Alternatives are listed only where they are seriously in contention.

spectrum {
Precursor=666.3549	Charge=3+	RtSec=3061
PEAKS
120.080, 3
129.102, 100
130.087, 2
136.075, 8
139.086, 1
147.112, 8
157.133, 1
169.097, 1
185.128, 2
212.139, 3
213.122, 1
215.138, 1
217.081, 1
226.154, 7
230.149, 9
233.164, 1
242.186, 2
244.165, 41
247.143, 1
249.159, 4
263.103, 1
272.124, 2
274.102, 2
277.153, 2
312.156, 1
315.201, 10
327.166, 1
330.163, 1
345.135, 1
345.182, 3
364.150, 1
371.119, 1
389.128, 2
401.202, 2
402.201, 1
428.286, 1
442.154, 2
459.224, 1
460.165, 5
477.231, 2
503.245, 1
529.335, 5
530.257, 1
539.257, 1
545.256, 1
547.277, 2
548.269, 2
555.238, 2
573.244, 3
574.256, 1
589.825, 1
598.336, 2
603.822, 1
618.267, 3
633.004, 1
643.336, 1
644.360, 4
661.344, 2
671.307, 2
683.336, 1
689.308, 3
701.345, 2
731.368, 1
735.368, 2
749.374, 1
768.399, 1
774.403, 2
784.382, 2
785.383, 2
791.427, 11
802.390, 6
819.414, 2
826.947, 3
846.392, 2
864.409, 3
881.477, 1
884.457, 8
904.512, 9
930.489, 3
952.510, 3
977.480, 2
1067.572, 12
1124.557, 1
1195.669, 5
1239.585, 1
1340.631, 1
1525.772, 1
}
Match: TKDGTDALKYLFDTLAPK (0.99)
Molecular formula: C91H145N21O29; Theoretical neutral mass: 1996.0517 Da; Precursor error: -4.4 ppm; Share of listed intensity explained: 83%; Backbone bonds with an ion: 16 of 17; Precursor neutral mass: 1996.043 Da; Order not fixed by the main ion series: T1-K2
Annotation: {"120.080": "imm F", "129.102": "y1-H2O+", "130.087": "y1-NH3+", "136.075": "imm Y", "147.112": "y1+", "157.133": "int. AL-CO", "169.097": "int. AP", "185.128": "int. AL", "212.139": "b2-H2O+", "213.122": "b2-NH3+", "215.138": "int. TL", "217.081": "int. TD", "226.154": "y2-H2O+", "230.149": "b2+", "242.186": "int. LK", "244.165": "y2+", "249.159": "int. YL-CO", "263.103": "int. FD", "274.102": "int. DGT", "277.153": "int. YL", "312.156": "int. DTL-H2O", "315.201": "y3+", "327.166": "b3-H2O+", "330.163": "int. DTL", "364.150": "int. FDT", "389.128": "int. DGTD", "401.202": "int. TDAL", "402.201": "b4+", "428.286": "y4+", "477.231": "int. LFDT", "503.245": "b5+", "529.335": "y5+", "547.277": "b10++", "589.825": "y10-NH3++", "598.336": "y10++", "603.822": "b11++", "618.267": "b6+", "644.360": "y6+", "689.308": "b7+", "774.403": "y7-NH3+", "784.382": "b8-H2O+", "785.383": "b14++", "791.427": "y7+", "802.390": "b8+", "826.947": "y15++", "884.457": "y16++", "904.512": "y8+", "930.489": "b9+", "1067.572": "y9+", "1195.669": "y10+"}

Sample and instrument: Proteins were proteolysed with trypsin. Spectra were recorded on Orbitrap Exploris 480 using HCD fragmentation.